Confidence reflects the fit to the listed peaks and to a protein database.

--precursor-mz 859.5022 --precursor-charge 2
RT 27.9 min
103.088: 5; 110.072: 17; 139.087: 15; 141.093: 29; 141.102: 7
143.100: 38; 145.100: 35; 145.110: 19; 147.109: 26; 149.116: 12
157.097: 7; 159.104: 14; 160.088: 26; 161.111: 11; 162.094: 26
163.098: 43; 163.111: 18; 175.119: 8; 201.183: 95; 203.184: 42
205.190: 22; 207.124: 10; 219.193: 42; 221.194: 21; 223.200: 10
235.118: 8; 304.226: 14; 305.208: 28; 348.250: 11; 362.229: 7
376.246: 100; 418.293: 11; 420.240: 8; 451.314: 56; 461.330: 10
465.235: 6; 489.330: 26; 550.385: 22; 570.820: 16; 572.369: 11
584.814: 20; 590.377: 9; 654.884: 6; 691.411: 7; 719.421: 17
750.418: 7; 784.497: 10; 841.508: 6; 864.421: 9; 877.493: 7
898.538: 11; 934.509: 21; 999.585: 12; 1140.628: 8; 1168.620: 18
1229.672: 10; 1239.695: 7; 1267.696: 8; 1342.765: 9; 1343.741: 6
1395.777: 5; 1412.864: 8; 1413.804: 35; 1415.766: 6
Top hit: [iTRAQ8plex]-ALTQ[Deamidated]TGGPHVK[iTRAQ8plex], 0.99
PTMs: an iTRAQ 8-plex tag on the N-terminus, deamidation on Q4 and an iTRAQ 8-plex tag on K11; Monoisotopic mass: 1716.9984 Da; Precursor mass error: -5.0 ppm; Matched intensity: 38%; Backbone bonds with an ion: 9 of 10; Measured neutral mass: 1716.990 Da; Residues the ladder does not order: P8-H9
Annotation: y1 451.31, y2 550.39, y4 784.50, y5 841.51, y6 898.54, y7 999.59, y9 1229.67, y10 1342.77, b1 376.25, b2 489.33, b3 590.38, b4 719.42, b6 877.49, b7 934.51, b9 1168.62, b9 2+ 584.81, b10 1267.70, b3-H2O 572.37, a1 348.25, a2 461.33, a9 1140.63, a10 1239.70, immonium H 110.07, intact tag 305.21

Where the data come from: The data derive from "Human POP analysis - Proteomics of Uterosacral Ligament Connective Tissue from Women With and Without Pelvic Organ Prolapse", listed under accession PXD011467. Derived from Homo sapiens. Experimental condition: material: uterosacral ligament connective tissue. Protease: trypsin. MS instrument: Q Exactive.